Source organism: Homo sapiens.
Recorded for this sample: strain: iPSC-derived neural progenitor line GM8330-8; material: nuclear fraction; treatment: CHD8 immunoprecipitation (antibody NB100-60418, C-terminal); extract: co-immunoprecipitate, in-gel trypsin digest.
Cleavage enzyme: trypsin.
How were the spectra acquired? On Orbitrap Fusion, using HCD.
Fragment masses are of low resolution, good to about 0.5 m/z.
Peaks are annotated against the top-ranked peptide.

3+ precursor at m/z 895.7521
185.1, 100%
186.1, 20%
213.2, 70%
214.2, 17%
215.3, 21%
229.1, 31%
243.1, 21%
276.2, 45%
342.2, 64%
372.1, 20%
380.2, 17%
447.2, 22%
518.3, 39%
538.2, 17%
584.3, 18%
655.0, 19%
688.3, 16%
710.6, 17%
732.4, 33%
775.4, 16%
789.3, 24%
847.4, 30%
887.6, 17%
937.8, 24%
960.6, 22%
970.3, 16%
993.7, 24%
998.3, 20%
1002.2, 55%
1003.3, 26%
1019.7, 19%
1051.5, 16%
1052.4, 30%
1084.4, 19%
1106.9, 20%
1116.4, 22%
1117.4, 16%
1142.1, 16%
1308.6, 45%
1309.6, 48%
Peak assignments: 185.1 a2, 213.2 b2, 276.2 y2, 342.2 b3, 518.3 y4, 584.3 b5, 655.0 y11²⁺, 710.6 y12-H2O²⁺, 732.4 y6, 847.4 y7, 937.8 y15²⁺, 960.6 y8, 1002.2 y16²⁺, 1051.5 y17²⁺, 1084.4 b18²⁺, 1116.4 y18²⁺, 1308.6 y11
Best match: LVELEVEC(cam)M(ox)EEPNHLDVDLETR
Conf.: 0.99
Monoisotopic mass: 2684.2309 Da
Intensity explained: 56%
Cleavages seen: 12 of 21
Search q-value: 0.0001
From protein: Chromodomain-helicase-DNA-binding protein 8 (CHD8, Q9HCK8)
Location: 2293-2314
Order not fixed by the main ion series: L1-V2, C8-E11, P12-H14, V17-D18, L19-E20, T21-R22